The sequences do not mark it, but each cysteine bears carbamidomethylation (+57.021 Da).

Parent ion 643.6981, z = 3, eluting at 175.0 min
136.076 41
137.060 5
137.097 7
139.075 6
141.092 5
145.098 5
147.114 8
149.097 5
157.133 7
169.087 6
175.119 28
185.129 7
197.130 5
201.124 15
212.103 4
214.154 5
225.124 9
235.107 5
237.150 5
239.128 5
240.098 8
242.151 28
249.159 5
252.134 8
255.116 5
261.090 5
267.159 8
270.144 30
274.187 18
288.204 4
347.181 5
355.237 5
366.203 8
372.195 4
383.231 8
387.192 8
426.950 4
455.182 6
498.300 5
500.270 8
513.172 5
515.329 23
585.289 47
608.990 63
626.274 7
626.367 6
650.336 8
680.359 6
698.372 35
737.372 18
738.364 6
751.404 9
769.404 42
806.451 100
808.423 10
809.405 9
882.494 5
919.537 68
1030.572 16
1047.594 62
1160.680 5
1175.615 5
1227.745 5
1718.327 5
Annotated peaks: {"136.076": "imm Y", "157.133": "internal-LA-CO", "175.119": "y1", "185.129": "internal-LA", "201.124": "internal-LS", "242.151": "a2", "252.134": "b2-H2O", "270.144": "b2", "274.187": "y2", "355.237": "a3", "366.203": "b3-NH3", "383.231": "b3", "498.300": "y4-NH3", "515.329": "y4", "585.289": "b5", "626.367": "y5-NH3", "680.359": "b6-H2O", "698.372": "b6", "751.404": "b7-H2O", "769.404": "b7", "806.451": "y6", "882.494": "b8", "919.537": "y7", "1030.572": "y8-NH3", "1047.594": "y8", "1160.680": "y9"}
Candidate: (+42.01)-QVLSDLAIQIYQQLVR
Probability correct: 0.85
Modifications: acetylation on the N-terminus; Calculated monoisotopic mass: 1928.0731 Da; Cleavages seen: 11 of 15; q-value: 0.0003; Protein's organism: Mus musculus; Precursor neutral mass: 1928.072 Da

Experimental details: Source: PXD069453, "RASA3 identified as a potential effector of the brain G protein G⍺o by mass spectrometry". The biological source of the sample is Mus musculus. Experimental condition: material: whole brain lysate immunoprecipitate; treatment: anti-Gαo IP, GDP; dose: 100 µM nucleotide; extract: gel plug in-gel tryptic digest. The protease here was trypsin. The measurements used Q Exactive Plus as the mass spectrometer and HCD for fragmentation.